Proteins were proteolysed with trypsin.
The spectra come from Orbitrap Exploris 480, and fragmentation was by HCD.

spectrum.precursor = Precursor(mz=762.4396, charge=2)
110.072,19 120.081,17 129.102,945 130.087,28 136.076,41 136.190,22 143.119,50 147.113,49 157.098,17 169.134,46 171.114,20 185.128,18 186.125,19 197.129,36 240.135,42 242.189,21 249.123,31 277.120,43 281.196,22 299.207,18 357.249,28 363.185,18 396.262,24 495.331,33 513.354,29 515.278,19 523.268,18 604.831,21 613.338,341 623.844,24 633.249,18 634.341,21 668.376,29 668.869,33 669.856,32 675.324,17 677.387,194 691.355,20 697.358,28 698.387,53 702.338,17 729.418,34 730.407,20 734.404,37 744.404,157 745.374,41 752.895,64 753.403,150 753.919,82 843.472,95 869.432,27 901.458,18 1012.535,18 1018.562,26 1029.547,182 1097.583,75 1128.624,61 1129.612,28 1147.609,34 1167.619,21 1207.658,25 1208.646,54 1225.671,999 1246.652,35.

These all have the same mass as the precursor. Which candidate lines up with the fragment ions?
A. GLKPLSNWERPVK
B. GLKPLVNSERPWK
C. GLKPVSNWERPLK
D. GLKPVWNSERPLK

Answer: D

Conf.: confident, 99%
Fragment matches: 147.113 y1 +K | 357.249 y3 +PL | 513.354 y4 +R | 729.418 y6 +SE | 843.472 y7 +N | 1029.547 y8 +W | 515.278 y8^2 | 1128.624 y9 +V | 1225.671 y10 +P | 613.338 y10^2 | 677.387 y11^2 +K | 171.114 b2 +GL | 299.207 b3 +K | 396.262 b4 +P | 495.331 b5 +V | 1167.619 b10 | 129.102 y1-H2O | 130.087 y1-NH3 | 242.189 y2-H2O | 1012.535 y8-NH3 | 1207.658 y10-H2O | 1208.646 y10-NH3 | 604.831 y10-NH3^2 | 668.376 y11-H2O^2 | 668.869 y11-NH3^2 | 281.196 b3-H2O | 623.844 b11-H2O^2 | 143.119 a2 | 753.919 prec-NH3^2 | 169.134 int PV-CO | 197.129 int PV